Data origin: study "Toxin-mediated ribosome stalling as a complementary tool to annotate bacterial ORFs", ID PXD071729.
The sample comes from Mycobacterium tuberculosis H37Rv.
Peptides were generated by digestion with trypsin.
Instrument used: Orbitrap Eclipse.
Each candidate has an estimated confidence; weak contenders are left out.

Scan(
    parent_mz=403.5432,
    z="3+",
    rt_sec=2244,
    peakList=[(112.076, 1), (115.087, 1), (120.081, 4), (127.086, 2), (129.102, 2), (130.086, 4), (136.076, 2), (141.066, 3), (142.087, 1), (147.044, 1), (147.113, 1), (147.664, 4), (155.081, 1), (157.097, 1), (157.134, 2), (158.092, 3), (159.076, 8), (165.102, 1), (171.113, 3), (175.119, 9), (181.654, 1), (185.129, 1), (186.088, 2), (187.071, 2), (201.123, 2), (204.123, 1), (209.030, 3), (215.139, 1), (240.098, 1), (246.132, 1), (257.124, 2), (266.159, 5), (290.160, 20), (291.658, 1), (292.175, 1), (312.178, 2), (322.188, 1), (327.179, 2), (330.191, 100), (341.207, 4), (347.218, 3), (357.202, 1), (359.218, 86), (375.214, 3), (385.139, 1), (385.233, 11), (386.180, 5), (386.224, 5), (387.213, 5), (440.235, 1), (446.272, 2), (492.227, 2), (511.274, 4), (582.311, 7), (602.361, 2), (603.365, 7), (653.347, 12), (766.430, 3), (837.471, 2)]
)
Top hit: DANAAIAAAQHR
Assignment confidence: confident
Theoretical neutral mass: 1207.6058 Da
Share of listed intensity explained: 15%
Backbone bonds with an ion: 9 of 11
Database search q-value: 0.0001
Species: Mycobacterium tuberculosis
Precursor neutral mass: 1207.608 Da
Stretches of unproven order: D1-A2, N3-A4
Annotated peaks: 158.092 y1-NH3; 159.076 a2; 175.119 y1; 187.071 b2; 291.658 y5 2+; 312.178 y2; 327.179 y6 2+; 440.235 y3; 511.274 y4; 582.311 y5; 653.347 y6; 766.430 y7; 837.471 y8